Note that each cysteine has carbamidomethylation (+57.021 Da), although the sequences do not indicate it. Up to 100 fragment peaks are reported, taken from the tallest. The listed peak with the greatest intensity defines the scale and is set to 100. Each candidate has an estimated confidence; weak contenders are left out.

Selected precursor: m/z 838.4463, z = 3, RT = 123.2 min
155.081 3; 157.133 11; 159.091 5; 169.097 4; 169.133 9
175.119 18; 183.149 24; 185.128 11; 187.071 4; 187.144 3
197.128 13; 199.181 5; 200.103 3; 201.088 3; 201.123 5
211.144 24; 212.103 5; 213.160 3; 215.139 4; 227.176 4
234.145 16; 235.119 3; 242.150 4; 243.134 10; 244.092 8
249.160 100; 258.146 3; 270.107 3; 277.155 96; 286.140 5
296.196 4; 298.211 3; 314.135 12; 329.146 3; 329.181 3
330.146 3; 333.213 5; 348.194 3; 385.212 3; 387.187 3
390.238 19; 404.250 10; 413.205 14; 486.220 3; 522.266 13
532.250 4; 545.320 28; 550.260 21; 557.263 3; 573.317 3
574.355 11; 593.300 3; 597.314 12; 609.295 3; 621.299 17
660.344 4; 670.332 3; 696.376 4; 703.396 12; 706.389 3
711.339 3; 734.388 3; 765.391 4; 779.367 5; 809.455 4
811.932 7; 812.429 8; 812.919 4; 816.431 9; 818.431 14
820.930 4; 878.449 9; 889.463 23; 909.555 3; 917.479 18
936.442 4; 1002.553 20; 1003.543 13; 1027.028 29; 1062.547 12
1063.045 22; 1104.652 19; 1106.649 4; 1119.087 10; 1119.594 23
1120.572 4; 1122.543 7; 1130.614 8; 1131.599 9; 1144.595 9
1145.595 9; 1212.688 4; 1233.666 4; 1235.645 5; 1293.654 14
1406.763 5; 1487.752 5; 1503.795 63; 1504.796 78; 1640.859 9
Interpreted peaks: 175.119 y1, 545.320 y4, 660.344 y5, 816.431 y7, 917.479 y8, 1293.654 y11, 1503.795 y13, 1640.859 y14, 820.930 y14 2+, 1027.028 y18 2+, 1062.547 y19 2+, 1119.087 y20 2+, 277.155 b2, 390.238 b3, 811.932 y14-H2O 2+, 249.160 a2, 157.133 internal-IA-CO, 169.097 internal-AP, 183.149 internal-PI-CO, 185.128 internal-IA, 199.181 internal-LI-CO, 201.123 internal-VT, 211.144 internal-PI, 227.176 internal-LI, 235.119 internal-HP, 258.146 internal-VTG, 298.211 internal-LIA, 314.135 internal-PSE, 413.205 internal-PSEV, 550.260 internal-PSEVH, 159.091 imm. W, 812.429 y14-H2O 2+ 13C, 1063.045 y19 2+ 13C, 1119.594 y20 2+ 13C, 1504.796 y13 13C
Match: YLIAPSEVHPIYNVTGVDWLAR
Estimated probability: 99%
Competing matches: n/a
Modified residues: none | Elemental formula: C118H177N29O32 | Calculated monoisotopic mass: 2512.3114 Da | Matched intensity: 63% | Bonds covered: 11 of 21
Looks chimeric with: GAAEILDELGVAYEAR/2 at m/z 838.93, with 200.103 b3, 329.146 b4, 609.295 y5, 765.391 y7, 1122.543 y10

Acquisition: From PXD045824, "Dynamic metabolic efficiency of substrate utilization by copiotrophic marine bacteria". Species in the dataset: Alteromonas macleodii and Ruegeria pomeroyi DSS-3. Sample conditions: strain: DSS-3; material: cells; medium: acetate. The protease used was trypsin. Tandem mass spectra were obtained on Orbitrap Fusion.